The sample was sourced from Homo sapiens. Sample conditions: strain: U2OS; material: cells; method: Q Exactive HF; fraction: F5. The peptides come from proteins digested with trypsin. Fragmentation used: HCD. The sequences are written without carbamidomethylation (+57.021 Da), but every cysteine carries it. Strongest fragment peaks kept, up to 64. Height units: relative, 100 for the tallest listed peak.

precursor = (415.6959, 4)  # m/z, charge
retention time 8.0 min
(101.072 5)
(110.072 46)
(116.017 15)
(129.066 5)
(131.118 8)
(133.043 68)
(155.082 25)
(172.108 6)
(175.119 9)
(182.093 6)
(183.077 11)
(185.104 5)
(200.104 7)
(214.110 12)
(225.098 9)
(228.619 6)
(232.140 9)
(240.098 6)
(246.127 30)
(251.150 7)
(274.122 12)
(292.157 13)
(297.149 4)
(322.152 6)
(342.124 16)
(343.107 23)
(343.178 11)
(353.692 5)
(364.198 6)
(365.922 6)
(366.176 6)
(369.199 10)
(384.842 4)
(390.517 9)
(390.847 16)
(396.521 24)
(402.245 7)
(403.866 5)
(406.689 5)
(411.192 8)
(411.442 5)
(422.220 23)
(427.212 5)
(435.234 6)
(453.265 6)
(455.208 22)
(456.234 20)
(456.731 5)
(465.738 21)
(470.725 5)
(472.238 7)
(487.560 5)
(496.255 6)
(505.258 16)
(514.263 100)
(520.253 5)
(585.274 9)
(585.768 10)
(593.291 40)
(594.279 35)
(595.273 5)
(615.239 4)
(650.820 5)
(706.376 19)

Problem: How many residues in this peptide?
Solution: Residue count: 14.

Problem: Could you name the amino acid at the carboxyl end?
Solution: Arginine (R)

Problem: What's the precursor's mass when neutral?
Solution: In daltons, 1658.754, from (m/z − 1.00728) × 4.

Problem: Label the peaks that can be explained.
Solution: y1 +R = 175.119 | y2 +G = 232.140 | y3 +H = 369.199 | y3^2 = 185.104 | y4 +S = 456.234 | y4^2 = 228.619 | y5 +H = 593.291 | y5^2 = 297.149 | y6 +L = 706.376 | y6^2 = 353.692 | y7^2 +H = 422.220 | y8^2 +S = 465.738 | y9^2 +P = 514.263 | y9^3 = 343.178 | y10^2 +C = 594.279 | y10^3 = 396.521 | y11^2 +I = 650.820 | y12^3 +C = 487.560 | y12^4 = 365.922 | b2 +QA = 200.104 | y8-H2O^2 = 456.731 | y9-H2O^2 = 505.258 | y10-H2O^2 = 585.274 | y10-NH3^2 = 585.768 | b2-H2O = 182.093 | b2-NH3 = 183.077 | b3-H2O = 342.124 | b3-NH3 = 343.107 | b4-H2O = 455.208 | b5-H2O = 615.239 | a1 = 101.072 | a2 = 172.108 | prec-H2O^4 = 411.192 | prec-NH3^4 = 411.442 | internal-SH = 225.098 | internal-CI-CO = 246.127 | internal-HL = 251.150 | internal-CI = 274.122 | internal-PSH = 322.152 | internal-PSHL = 435.234 | imm H = 110.072 | imm C(cam) = 133.043 | y12^4 13C = 366.176

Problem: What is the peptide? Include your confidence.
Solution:
1) QACICPSHLHSHGR | 99%